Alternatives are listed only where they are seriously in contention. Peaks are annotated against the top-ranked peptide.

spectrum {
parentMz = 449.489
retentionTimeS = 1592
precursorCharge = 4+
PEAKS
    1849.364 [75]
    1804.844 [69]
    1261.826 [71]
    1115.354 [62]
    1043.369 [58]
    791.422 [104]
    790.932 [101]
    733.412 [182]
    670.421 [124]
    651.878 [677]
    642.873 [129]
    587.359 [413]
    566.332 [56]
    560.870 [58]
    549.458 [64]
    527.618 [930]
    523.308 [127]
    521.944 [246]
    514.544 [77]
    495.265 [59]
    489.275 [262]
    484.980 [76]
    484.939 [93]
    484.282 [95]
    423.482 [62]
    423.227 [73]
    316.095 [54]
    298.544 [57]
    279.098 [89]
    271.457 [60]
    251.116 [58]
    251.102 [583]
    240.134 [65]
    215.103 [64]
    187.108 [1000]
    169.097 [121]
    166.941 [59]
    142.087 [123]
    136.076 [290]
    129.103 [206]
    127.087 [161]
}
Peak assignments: 523.308 [y8^2]; 587.359 [y9^2]; 651.878 [y10^2]; 733.412 [y11^2]; 489.275 [y11^3]; 790.932 [y12^2]; 527.618 [y12^3]; 215.103 [b2]; 642.873 [y10-H2O^2]; 187.108 [a2]; 251.102 [internal DY-CO]; 279.098 [internal DY]; 136.076 [immonium Y]
Candidates, best first: {"DVDYEKESKRRKLE": 0.90}
Mods: none
Formula: C76H127N23O27
Monoisotopic mass: 1793.9272 Da
Bonds covered: 5 of 13
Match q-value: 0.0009
Stretches of unproven order: D1-V2, E7-E14

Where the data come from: Protein digestion was performed with Asp-N. Acquired on Orbitrap Exploris 480 with HCD.